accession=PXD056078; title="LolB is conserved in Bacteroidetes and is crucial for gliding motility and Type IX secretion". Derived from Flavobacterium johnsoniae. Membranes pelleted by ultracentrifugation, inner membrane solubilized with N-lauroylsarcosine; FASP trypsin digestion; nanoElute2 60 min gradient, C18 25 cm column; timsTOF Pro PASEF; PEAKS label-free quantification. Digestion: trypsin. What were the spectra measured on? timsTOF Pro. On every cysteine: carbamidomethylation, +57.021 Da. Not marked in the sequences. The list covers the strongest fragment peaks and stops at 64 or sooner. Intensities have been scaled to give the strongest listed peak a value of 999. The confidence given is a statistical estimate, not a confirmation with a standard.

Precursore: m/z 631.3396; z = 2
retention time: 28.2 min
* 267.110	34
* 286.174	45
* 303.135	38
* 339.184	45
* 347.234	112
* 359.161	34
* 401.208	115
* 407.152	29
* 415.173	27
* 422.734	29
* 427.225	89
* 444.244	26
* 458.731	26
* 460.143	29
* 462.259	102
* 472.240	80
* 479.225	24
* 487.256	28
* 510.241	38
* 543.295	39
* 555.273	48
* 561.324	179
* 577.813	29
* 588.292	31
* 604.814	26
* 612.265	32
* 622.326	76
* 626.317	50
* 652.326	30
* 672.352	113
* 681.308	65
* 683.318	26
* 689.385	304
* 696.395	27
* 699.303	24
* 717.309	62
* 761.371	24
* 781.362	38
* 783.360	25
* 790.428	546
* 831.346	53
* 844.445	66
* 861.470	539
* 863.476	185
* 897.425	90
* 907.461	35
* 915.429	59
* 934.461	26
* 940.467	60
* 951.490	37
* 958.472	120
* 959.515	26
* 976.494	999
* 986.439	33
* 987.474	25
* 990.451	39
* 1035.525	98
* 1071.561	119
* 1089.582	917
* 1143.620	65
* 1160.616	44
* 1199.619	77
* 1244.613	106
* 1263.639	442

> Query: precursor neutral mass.
Result 1260.665 Da; calc: (m/z − 1.00728) × 2.

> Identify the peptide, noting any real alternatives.
TALDATQVDSLK (99%)

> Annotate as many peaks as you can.
y3 (347.23) | y4 (462.26) | y5 (561.32) | y6 (689.39) | y7 (790.43) | y8 (861.47) | y9 (976.49) | y10 (1089.58) | y11 (1160.62) | b3 (286.17) | b4 (401.21) | b5 (472.24) | b9 (915.43) | y4-18 (444.24) | y6-17 (672.35) | y8-17 (844.45) | y9-18 (958.47) | y10-18 (1071.56) | b6-18 (555.27) | b9-18 (897.43) | prec-18^2 (622.33)